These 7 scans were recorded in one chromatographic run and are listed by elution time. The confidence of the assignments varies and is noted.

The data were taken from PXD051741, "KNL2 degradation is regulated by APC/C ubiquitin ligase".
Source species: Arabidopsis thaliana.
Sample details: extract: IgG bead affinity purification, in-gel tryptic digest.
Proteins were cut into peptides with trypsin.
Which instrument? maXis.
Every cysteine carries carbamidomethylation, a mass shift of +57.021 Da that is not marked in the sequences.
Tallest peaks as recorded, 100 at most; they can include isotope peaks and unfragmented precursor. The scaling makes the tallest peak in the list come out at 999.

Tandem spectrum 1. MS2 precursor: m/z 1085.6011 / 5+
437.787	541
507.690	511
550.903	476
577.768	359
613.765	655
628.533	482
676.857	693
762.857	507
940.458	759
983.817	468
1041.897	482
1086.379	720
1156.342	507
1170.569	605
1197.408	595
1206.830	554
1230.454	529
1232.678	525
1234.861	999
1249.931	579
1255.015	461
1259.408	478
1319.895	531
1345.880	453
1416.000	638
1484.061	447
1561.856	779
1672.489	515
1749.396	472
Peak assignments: no ion series assigned
Leading candidate: unknown
Observed mass: 5422.969 Da

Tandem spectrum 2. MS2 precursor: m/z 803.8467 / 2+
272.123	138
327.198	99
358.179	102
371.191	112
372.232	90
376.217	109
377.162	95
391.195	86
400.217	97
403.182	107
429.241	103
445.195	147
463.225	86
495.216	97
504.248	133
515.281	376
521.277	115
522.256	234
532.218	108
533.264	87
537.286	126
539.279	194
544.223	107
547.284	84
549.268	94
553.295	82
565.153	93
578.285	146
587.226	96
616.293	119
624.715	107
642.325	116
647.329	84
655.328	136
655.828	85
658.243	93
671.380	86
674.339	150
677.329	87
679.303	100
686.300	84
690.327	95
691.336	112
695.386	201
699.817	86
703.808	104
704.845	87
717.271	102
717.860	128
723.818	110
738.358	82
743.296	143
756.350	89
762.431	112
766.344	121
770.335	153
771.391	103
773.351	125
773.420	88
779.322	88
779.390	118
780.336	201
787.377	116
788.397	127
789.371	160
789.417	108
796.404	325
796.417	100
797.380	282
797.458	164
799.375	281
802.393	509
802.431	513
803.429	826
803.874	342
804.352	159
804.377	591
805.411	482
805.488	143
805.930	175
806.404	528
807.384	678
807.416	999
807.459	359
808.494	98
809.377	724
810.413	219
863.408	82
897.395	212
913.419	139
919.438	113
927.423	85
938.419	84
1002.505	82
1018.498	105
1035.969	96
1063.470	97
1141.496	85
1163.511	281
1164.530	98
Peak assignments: no ion series assigned
Leading candidate: unknown
Observed mass: 1605.679 Da

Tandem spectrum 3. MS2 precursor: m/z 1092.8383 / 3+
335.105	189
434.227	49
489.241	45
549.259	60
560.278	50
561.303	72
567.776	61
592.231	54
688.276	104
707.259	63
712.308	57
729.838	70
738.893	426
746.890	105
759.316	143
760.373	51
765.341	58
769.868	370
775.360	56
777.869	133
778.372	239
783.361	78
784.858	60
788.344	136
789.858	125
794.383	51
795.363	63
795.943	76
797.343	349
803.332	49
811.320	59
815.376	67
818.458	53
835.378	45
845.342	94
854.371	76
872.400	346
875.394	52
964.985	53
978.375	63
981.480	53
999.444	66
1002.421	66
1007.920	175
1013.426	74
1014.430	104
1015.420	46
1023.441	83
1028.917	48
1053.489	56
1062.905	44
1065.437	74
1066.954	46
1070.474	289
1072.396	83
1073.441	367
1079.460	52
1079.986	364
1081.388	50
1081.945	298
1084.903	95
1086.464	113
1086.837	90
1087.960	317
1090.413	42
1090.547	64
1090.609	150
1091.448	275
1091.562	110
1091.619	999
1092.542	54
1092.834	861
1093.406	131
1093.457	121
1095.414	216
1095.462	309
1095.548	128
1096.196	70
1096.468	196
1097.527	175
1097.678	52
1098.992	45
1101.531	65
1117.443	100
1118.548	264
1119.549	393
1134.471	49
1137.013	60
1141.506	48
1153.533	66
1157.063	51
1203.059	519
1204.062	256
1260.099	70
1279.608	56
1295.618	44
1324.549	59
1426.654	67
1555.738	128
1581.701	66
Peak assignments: 1118.548 y10+; 1203.059 y22++; 688.276 b6+; 759.316 b7+; 872.400 b8+; 1023.441 b19++; 1079.986 b20++; 1101.531 y10-NH3+; 1014.430 b19-H2O++; 1086.837 p-H2O+++; 1092.834 p+++
Leading candidate: SDVEQEALPSETNKDDEGTLPSMENLSVNK (low, 60%)
Observed mass: 3275.493 Da

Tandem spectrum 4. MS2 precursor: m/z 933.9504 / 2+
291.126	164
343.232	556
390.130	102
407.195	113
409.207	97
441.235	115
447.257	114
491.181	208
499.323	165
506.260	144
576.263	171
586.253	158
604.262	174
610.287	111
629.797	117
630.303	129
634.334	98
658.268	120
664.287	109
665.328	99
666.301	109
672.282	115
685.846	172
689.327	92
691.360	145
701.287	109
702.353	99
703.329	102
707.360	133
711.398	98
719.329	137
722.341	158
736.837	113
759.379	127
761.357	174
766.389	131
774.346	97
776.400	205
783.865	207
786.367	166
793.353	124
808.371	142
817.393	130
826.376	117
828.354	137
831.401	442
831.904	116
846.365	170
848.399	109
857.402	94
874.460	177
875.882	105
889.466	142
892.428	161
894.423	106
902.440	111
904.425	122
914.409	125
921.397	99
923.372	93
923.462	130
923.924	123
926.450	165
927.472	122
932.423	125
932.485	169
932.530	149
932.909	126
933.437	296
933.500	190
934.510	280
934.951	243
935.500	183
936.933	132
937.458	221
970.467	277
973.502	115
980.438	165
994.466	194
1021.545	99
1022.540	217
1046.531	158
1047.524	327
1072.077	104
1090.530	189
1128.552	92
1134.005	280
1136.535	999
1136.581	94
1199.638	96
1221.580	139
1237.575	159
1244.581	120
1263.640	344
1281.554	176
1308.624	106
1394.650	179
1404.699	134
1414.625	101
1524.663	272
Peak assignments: 343.232 y3+; 499.323 y5+; 874.460 y8+; 1021.545 y9+; 1263.640 y11+; 390.130 b3+; 491.181 b4+; 604.262 b5+; 846.365 b7+; 1524.663 b13+; 711.398 y7-CH4SO+; 1199.638 y11-CH4SO+; 586.253 b5-H2O+; 701.287 b6-NH3+; 828.354 b7-H2O+
Leading candidate: MEETLNQFVM[+15.9949]EGVPVK (fairly high, 90%)
Bond coverage: 7 of 15
Observed mass: 1865.886 Da
Residues the ladder does not order: M1-E3, N6-Q7, V9-E11, G12-V13, P14-K16

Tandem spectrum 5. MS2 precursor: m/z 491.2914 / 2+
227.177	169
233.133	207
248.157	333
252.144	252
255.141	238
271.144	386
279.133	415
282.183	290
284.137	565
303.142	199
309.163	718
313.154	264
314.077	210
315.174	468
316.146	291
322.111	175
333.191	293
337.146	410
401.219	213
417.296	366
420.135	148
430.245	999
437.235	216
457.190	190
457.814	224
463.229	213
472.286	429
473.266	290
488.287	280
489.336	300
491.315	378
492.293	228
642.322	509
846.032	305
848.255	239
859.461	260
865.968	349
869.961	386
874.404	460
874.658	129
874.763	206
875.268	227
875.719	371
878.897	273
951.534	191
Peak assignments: 333.191 y2+; 430.245 y3+; 642.322 y5+; 227.177 b2+; 313.154 y5-NH3++
Leading candidate: LLLPDPWK (low, 60%)
Observed mass: 980.568 Da

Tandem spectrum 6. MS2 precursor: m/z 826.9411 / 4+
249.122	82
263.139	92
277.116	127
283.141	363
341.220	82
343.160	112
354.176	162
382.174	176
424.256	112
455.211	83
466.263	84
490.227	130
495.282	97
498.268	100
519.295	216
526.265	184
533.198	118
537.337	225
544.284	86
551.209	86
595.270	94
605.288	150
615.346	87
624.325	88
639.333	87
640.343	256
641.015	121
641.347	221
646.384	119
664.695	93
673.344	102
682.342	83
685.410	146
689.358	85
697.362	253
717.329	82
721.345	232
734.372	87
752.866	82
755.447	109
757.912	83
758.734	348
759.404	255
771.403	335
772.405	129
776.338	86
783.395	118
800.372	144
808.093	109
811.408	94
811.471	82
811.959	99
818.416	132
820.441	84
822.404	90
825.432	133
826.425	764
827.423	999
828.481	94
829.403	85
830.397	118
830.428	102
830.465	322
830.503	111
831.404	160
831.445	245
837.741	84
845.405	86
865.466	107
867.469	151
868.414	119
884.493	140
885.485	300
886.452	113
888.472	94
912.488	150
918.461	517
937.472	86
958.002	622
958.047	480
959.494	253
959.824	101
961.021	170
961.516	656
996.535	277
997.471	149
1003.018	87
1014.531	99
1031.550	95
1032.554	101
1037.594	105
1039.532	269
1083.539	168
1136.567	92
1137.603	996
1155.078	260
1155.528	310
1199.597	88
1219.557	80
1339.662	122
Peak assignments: 811.471 y14++; 912.488 y16++; 961.021 y17++; 641.015 y17+++; 996.535 y18++; 664.695 y18+++; 1137.603 y21++; 758.734 y21+++; 757.912 y28++++; 277.116 b2+; 544.284 b5+; 771.403 b7+; 884.493 b8+; 1031.550 b9+; 537.337 y9-H2O++; 526.265 b5-H2O+; 867.469 b8-NH3+; 1014.531 b9-NH3+; 249.122 a2+; 283.141 int(PGQ); 341.220 int(INL); 354.176 int(PGQA); 424.256 int(PVIN); 641.347 y17+++ iso1; 772.405 b7+ iso1; 1032.554 b9+ iso1
Leading candidate: EFAPVINLFPGQAPSDMTVAQRPEKPPVLR (fairly high, 90%)
Bond coverage: 9 of 29
Observed mass: 3303.735 Da
Residues the ladder does not order: E1-F2, A3-V5, I6-N7, P10-Q12, S15-D16, M17-R30
Apparently also in the isolation window: FYAISAEFPEFSNK [z=2] - 382.174 b3+; 721.345 y6+; 868.414 y7+; 1155.528 b10+

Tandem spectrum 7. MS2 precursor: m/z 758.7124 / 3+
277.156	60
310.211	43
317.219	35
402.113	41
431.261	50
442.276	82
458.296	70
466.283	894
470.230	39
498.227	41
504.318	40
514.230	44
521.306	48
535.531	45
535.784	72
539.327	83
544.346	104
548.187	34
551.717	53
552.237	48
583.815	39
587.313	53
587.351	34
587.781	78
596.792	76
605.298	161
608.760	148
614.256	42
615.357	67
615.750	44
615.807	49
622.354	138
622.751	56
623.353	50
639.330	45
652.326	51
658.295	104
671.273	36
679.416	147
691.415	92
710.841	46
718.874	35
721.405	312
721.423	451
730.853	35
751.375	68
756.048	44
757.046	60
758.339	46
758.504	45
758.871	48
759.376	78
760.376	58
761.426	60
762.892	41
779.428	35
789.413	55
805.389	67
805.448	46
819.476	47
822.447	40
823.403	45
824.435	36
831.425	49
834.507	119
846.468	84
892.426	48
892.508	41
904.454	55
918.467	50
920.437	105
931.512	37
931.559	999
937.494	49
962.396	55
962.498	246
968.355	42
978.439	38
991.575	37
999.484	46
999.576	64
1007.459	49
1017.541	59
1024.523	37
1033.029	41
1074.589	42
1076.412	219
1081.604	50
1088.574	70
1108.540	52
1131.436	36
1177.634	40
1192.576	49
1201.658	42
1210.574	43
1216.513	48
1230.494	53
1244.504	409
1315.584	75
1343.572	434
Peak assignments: 317.219 y3+; 521.306 y5+; 622.354 y6+; 721.423 y7+; 834.507 y8+; 931.559 y9+; 466.283 y9++; 999.484 y18++; 277.156 b2+; 1076.412 b8+; 1244.504 b10+; 622.751 b10++; 1343.572 b11+; 1216.513 a10+; 1315.584 a11+; 310.211 int(VPI); 623.353 y6+ iso1
Leading candidate: LYDDWMHDPAVPIVTGFLGK (fairly high, 90%)
Bond coverage: 9 of 19
Organism: Arabidopsis thaliana
Observed mass: 2273.115 Da
Residues the ladder does not order: L1-Y2, D3-D8, P9-A10, G16-F17, L18-K20